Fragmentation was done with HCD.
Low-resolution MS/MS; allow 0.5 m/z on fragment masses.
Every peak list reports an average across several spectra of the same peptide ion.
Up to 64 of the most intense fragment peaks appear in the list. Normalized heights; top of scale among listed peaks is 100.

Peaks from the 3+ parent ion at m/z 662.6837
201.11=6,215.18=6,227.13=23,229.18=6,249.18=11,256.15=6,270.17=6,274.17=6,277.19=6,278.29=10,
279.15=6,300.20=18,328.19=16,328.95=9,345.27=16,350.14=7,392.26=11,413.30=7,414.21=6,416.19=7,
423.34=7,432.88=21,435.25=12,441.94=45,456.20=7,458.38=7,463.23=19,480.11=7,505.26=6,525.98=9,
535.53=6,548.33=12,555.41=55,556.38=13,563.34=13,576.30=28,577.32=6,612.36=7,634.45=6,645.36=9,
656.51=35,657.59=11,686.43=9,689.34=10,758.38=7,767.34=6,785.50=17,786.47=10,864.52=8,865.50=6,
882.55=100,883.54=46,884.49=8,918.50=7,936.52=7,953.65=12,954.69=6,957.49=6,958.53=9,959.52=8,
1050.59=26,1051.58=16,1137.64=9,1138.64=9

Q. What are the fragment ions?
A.
- y8, 882.55
- y5, 555.41
- y8 M+1, 883.54
- y8++, 441.94
- y6, 656.51
- b5, 576.30
- y10, 1050.59
- b4, 463.23
- b3, 300.20
- y7, 785.50
- y3, 345.27
- y10 M+1, 1051.58
- y3-NH3, 328.19
- y5 M+1, 556.38
- a4, 435.25
- a5, 548.33
- y9, 953.65
- y6 M+1, 657.59
- b6, 689.34
- y5++, 278.29
- y7 M+1, 786.47
- y11, 1137.64
- y10++, 525.98
- y8-H2O, 864.52
- y4, 458.38
- b8, 936.52
- b8-H2O, 918.50
- b5 M+1, 577.32
- y9 M+1, 954.69
- y2-NH3, 215.18

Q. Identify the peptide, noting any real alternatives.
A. LADYIIC(cam)SPAPETPLLGR
Probability: 99%

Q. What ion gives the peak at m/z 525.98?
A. m/z 525.98 corresponds to y10++, i.e. the last 10 residues (PAPETPLLGR), charge 2+.

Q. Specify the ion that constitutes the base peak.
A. The peak at m/z 882.55 belongs to y8, i.e. the last 8 residues (PETPLLGR), charge 1+.